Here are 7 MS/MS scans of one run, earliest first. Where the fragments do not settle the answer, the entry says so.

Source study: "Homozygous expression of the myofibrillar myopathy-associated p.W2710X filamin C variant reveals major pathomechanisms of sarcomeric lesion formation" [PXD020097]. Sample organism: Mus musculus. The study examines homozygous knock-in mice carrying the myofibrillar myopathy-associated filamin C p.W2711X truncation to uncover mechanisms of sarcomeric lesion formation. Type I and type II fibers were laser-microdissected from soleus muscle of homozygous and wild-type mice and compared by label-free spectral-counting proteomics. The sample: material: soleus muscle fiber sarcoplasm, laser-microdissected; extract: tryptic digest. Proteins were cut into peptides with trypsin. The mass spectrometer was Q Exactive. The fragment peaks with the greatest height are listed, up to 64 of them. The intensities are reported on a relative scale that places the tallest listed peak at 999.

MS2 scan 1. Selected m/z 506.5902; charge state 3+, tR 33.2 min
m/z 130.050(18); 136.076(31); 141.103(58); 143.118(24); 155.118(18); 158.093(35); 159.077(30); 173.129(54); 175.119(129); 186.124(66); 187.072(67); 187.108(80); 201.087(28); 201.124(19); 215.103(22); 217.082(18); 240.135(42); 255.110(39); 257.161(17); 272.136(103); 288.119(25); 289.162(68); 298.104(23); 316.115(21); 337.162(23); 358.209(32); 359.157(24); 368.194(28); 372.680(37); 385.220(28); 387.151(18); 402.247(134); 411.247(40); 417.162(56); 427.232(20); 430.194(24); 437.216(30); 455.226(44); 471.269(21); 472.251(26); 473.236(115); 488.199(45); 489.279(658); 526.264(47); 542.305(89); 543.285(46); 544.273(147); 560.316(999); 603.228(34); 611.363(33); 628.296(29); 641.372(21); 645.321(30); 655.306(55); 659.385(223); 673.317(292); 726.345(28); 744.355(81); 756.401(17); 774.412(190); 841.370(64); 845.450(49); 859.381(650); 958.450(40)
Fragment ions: y(1) at 175.119; y(2) at 289.162; y(3) at 402.247; y(4) at 489.279; y(5) at 560.316; y(6) at 659.385; y(7) at 774.412; y(8) at 845.450; b(1) at 186.124; b(2) at 257.161; b(3) at 358.209; b(4) at 473.236; b(5) at 544.273; b(6) at 673.317; b(6)(2+) at 337.162; b(7) at 744.355; b(7)(2+) at 372.680; b(8) at 859.381; b(8)(2+) at 430.194; b(9) at 958.450; y(1)-NH3 at 158.093; y(2)-NH3 at 272.136; y(3)-NH3 at 385.220; y(4)-H2O at 471.269; y(4)-NH3 at 472.251; y(5)-H2O at 542.305; y(5)-NH3 at 543.285; y(6)-H2O at 641.372; y(7)-H2O at 756.401; b(2)-NH3 at 240.135; b(4)-H2O at 455.226; b(5)-H2O at 526.264; b(6)-H2O at 655.306; b(7)-H2O at 726.345; b(8)-H2O at 841.370; a(6) at 645.321; internal AS at 159.077; internal SL-CO at 173.129; internal DA at 187.072; internal DV-CO at 187.108; internal AE at 201.087; internal SL at 201.124; internal DV at 215.103; internal TD at 217.082; internal ATD at 288.119; internal DAE-H2O at 298.104; internal DAE at 316.115; internal ATDA at 359.157; internal DAEA at 387.151; internal TDAE at 417.162
Match: (+57.02)-KATDAEADVASLNR, probability 85%
Precursor error: +0.4 ppm; Share of listed intensity explained: 92%; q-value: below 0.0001; Residues the ladder does not order: none

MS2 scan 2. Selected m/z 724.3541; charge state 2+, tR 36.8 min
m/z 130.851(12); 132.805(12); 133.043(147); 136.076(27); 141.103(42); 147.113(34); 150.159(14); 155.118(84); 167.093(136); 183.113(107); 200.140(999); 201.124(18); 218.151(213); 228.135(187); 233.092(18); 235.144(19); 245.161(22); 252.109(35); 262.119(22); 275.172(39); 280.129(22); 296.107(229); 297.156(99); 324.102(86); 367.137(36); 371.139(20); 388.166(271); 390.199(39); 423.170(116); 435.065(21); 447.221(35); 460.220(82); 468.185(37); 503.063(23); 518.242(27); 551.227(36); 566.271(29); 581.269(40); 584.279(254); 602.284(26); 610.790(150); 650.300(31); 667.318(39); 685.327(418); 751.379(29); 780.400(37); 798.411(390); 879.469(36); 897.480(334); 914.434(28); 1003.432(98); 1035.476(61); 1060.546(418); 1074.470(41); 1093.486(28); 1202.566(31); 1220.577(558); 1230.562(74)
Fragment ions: y(1) at 147.113; y(2) at 218.151; y(3) at 390.199; y(4) at 447.221; y(5) at 584.279; y(6) at 685.327; y(7) at 798.411; y(8) at 897.480; y(9) at 1060.546; y(10) at 1220.577; y(10)(2+) at 610.790; b(2) at 228.135; b(3) at 388.166; b(4) at 551.227; b(5) at 650.300; b(10) at 1230.562; y(2)-NH3 at 201.124; y(5)-H2O at 566.271; y(6)-H2O at 667.318; y(7)-H2O at 780.400; y(8)-H2O at 879.469; y(10)-H2O at 1202.566; y(10)-NH3(2+) at 602.284; b(3)-NH3 at 371.139; a(2) at 200.140; internal C(+57.02)Y-CO at 296.107; internal C(+57.02)Y at 324.102; internal HGD(+57.02) at 367.137; internal C(+57.02)YV at 423.170; internal THGD(+57.02) at 468.185; imm. C(cam) at 133.043; imm. Y at 136.076
Match: NIC(+57.02)YVITHGD(+57.02)AK, probability 50%; alternatively NIC(+57.02)YVITH(+57.02)GDAK, probability 25%
Too few site-determining ions to place the modification firmly.

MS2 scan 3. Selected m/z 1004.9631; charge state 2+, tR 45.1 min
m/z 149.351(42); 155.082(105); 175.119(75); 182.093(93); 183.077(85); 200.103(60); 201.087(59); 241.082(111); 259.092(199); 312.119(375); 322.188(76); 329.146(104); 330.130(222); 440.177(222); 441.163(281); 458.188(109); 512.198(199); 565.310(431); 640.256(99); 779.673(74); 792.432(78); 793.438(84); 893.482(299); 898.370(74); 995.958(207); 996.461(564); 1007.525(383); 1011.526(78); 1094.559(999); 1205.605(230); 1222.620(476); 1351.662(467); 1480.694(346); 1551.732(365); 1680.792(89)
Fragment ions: y(1) at 175.119; y(2) at 322.188; y(4) at 565.310; y(6) at 792.432; y(7) at 893.482; y(8) at 1007.525; y(9) at 1094.559; y(10) at 1222.620; y(11) at 1351.662; y(12) at 1480.694; y(13) at 1551.732; y(14) at 1680.792; b(2) at 200.103; b(3) at 329.146; b(4) at 458.188; b(2)-H2O at 182.093; b(2)-NH3 at 183.077; b(3)-NH3 at 312.119; b(4)-H2O at 440.177; b(4)-NH3 at 441.163; b(5)-NH3 at 512.198; b(6)-H2O at 640.256; precursor-H2O(2+) at 995.958; precursor-NH3(2+) at 996.461; internal AE at 201.087; internal EE-H2O at 241.082; internal EE at 259.092; internal AEE at 330.130
Match: QAEEAEEQSNTNLSK(+27.99)FR, probability 90%
Precursor error: -0.9 ppm; Share of listed intensity explained: 91%; Residues the ladder does not order: Q1-A2, N12-L13, S14-K15

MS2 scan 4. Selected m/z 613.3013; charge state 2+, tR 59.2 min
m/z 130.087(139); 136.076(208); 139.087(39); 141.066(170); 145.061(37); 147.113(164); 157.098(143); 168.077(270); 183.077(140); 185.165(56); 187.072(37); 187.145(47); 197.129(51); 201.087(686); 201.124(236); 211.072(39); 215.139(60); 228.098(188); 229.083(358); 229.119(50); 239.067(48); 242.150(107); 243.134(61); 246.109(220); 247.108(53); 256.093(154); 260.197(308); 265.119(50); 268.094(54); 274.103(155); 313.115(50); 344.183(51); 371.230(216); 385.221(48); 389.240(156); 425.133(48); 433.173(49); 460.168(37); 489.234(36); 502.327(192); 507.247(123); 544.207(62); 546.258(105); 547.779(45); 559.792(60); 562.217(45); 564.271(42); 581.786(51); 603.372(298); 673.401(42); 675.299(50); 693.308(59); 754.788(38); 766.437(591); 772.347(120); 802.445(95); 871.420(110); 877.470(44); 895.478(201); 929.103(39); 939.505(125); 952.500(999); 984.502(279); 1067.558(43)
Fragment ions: y(1) at 147.113; y(2) at 260.197; y(3) at 389.240; y(4) at 502.327; y(5) at 603.372; y(6) at 766.437; y(7) at 895.478; y(8) at 952.500; b(2) at 274.103; b(4) at 460.168; y(1)-NH3 at 130.087; y(3)-H2O at 371.230; y(7)-H2O at 877.470; b(2)-H2O at 256.093; b(3)-H2O at 313.115; a(1) at 145.061; a(2) at 246.109; internal GE at 187.072; internal TL-CO at 187.145; internal TL-H2O at 197.129; internal TL at 215.139; internal LE at 243.134; internal YT-H2O at 247.108; internal YT at 265.119; internal TLE at 344.183; internal EYTL at 507.247; imm. Y at 136.076
Match: (+57.02)-DTGEYTLELK, probability 65%

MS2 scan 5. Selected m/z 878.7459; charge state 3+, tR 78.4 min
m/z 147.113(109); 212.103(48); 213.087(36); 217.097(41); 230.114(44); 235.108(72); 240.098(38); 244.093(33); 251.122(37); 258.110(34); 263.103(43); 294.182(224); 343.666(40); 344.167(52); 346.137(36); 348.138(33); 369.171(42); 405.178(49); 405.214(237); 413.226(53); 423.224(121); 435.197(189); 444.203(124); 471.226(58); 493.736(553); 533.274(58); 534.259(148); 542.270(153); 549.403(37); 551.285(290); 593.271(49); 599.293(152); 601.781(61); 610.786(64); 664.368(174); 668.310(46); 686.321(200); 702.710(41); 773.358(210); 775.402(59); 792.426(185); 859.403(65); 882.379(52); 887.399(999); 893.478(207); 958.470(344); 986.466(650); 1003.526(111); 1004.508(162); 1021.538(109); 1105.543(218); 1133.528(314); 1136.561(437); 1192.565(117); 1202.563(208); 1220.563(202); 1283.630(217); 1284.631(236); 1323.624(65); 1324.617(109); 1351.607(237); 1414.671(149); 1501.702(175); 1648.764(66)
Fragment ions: y(1) at 147.113; y(2) at 294.182; y(3) at 423.224; y(4) at 551.285; y(5) at 664.368; y(6) at 792.426; y(7) at 893.478; y(8) at 1021.538; y(9) at 1136.561; y(10) at 1283.630; y(11) at 1414.671; y(12) at 1501.702; y(13) at 1648.764; b(4) at 413.226; b(5) at 542.270; b(6) at 599.293; b(7) at 686.321; b(7)(2+) at 343.666; b(8) at 773.358; b(9) at 887.399; b(9)(2+) at 444.203; b(10) at 986.466; b(10)(2+) at 493.736; b(11) at 1133.528; b(12) at 1220.563; b(12)(2+) at 610.786; b(13) at 1351.607; y(3)-H2O at 405.214; y(4)-H2O at 533.274; y(4)-NH3 at 534.259; y(6)-NH3 at 775.402; y(8)-H2O at 1003.526; y(8)-NH3 at 1004.508; b(7)-H2O at 668.310; b(9)-H2O(2+) at 435.197; b(12)-H2O at 1202.563; b(12)-H2O(2+) at 601.781; a(9) at 859.403; a(10) at 958.470; a(11) at 1105.543; a(12) at 1192.565; internal QT-H2O at 212.103; internal FS-H2O at 217.097; internal QT at 230.114; internal FS at 235.108; internal QE-H2O at 240.098; internal DQ at 244.093; internal QE at 258.110; internal FD at 263.103; internal GSSN at 346.137; internal QEF at 405.178; y(10) 13C at 1284.631
Match: (+57.02)-RAGAEGSSNVFSMFDQTQIQEFK, probability 70%

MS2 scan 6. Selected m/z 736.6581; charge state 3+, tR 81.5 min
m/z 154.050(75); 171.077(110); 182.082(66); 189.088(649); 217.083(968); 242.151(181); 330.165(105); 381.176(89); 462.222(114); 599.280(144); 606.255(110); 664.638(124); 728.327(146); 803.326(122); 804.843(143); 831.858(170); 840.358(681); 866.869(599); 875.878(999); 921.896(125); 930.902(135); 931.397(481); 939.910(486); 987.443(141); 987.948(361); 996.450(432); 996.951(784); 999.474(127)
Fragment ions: y(4) at 462.222; y(5) at 599.280; y(6) at 728.327; y(9) at 999.474; y(14)(2+) at 804.843; y(15)(2+) at 840.358; y(16)(2+) at 875.878; y(17)(2+) at 939.910; y(18)(2+) at 996.450; y(18)(3+) at 664.638; b(2) at 217.083; b(3) at 330.165; y(15)-NH3(2+) at 831.858; y(16)-H2O(2+) at 866.869; y(17)-H2O(2+) at 930.902; y(17)-NH3(2+) at 931.397; y(18)-H2O(2+) at 987.443; y(18)-NH3(2+) at 987.948; a(2) at 189.088; internal LQ at 242.151; y(18)(2+) 13C at 996.951
Match: SELQAALEEAEASLEHEEGK + a calcium ion in place of two protons (+37.947 Da) (site open), probability 40%

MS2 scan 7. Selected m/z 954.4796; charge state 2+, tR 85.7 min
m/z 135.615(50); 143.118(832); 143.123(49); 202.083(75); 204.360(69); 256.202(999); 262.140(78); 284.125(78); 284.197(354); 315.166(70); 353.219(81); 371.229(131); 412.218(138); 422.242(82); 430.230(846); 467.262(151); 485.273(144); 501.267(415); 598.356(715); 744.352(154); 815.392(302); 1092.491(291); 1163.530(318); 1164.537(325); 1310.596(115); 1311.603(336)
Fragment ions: y(2) at 262.140; y(4) at 430.230; y(5) at 501.267; y(8) at 744.352; y(9) at 815.392; y(11) at 1092.491; y(12) at 1163.530; y(13) at 1310.596; b(2) at 284.197; b(3) at 371.229; b(4) at 485.273; b(5) at 598.356; y(3)-H2O at 315.166; y(4)-H2O at 412.218; b(3)-H2O at 353.219; b(4)-H2O at 467.262; a(1) at 143.118; a(2) at 256.202; internal SN at 202.083; internal DAP at 284.125; y(12) 13C at 1164.537
Match: (+57.02)-LLSNLFANYAGADAPADK, probability 75%